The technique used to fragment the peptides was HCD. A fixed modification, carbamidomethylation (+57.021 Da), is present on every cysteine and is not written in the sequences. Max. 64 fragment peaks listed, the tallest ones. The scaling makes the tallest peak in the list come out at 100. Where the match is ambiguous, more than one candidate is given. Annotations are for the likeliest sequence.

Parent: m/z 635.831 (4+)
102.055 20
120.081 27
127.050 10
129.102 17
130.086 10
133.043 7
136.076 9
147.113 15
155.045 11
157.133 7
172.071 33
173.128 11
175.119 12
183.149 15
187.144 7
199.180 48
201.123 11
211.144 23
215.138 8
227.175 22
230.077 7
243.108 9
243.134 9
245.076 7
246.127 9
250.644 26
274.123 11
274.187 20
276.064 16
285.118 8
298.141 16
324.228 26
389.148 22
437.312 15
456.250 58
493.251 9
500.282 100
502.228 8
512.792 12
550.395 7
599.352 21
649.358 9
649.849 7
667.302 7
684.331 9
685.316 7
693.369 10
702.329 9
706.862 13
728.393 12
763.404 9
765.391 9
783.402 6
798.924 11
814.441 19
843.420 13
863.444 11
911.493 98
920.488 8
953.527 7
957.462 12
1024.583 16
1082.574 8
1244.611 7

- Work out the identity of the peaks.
  y1 (147.113), y7 (814.441), y8 (911.493), y8(2+) (456.250), y9 (1024.583), y9(2+) (512.792), y12(2+) (706.862), y13(2+) (763.404), y14(2+) (798.924), y15(2+) (863.444), b2 (172.071), b3 (243.108), y1-H2O (129.102), y1-NH3 (130.086), b2-NH3 (155.045), b8-H2O (684.331), b8-NH3 (685.316), int(ILP) (324.228), int(LDC) (389.148), imm E (102.055), imm C(cam) (133.043)

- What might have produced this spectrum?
  GNASGTTLLEALDCILPPTRPTDK
How sure: 99%